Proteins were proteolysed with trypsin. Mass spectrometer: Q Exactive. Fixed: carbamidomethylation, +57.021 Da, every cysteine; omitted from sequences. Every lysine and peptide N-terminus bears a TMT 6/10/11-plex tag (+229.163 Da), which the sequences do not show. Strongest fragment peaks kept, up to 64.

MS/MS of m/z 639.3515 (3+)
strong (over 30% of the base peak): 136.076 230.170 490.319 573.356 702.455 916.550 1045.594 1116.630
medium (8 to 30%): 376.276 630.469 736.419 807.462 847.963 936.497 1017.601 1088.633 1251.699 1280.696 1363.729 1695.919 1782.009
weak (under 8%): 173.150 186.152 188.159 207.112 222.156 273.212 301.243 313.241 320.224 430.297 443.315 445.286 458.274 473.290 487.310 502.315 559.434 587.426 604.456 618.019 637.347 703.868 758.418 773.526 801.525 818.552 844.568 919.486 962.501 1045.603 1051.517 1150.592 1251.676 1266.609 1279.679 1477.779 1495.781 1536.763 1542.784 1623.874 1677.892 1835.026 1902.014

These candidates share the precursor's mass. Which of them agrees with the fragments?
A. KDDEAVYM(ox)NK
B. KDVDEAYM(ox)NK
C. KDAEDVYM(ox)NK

B = KDVDEAYM(ox)NK.

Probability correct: 0.99
Labelled peaks: 136.076 = imm. Y, 230.170 = intact tag, 376.276 = y1, 473.290 = y2-NH3, 490.319 = y2, 559.434 = a1, 573.356 = y3-CH4SO, 587.426 = b1, 618.019 = p-CH4SO+++, 637.347 = y3, 702.455 = b2, 736.419 = y4-CH4SO, 773.526 = a3, 801.525 = b3, 916.550 = b4, 936.497 = y6-CH4SO, 1017.601 = a5, 1045.594 = b5, 1088.633 = a6, 1116.630 = b6, 1150.592 = y8-CH4SO